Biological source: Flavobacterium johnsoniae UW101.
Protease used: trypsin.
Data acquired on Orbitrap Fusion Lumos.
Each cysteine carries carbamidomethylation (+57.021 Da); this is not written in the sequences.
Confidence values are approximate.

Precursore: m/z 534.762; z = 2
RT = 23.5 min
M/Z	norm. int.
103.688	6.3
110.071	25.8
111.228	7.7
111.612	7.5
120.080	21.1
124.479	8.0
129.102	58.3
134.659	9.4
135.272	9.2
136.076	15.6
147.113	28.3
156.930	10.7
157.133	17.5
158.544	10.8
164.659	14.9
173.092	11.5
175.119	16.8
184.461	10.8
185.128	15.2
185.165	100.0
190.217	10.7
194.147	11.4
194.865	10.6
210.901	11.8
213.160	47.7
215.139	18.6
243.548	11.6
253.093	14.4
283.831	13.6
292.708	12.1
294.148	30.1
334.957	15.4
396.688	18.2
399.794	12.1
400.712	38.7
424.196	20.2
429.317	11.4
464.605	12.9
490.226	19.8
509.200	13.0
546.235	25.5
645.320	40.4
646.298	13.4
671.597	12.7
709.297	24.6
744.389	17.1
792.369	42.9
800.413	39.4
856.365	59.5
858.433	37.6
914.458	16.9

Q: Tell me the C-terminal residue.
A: Lysine, K.

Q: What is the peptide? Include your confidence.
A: {"VLFYHDM[+15.9949]K": 0.99}

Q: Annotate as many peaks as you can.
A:
ion	m/z
y1	147.113
y2	294.148
y4	546.235
y5	709.297
y6	856.365
b2	213.160
y1-H2O	129.102
y6-CH4SO	792.369
a2	185.165
Imm-H	110.071
Imm-F	120.080
Imm-Y	136.076

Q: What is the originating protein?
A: Beta-lactamase domain protein (Fjoh_2004, A5FID6), residues 227 to 234.

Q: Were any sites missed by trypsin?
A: Zero missed sites.

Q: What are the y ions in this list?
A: y1, y2, y4, y5 and y6.

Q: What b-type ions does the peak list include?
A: b2.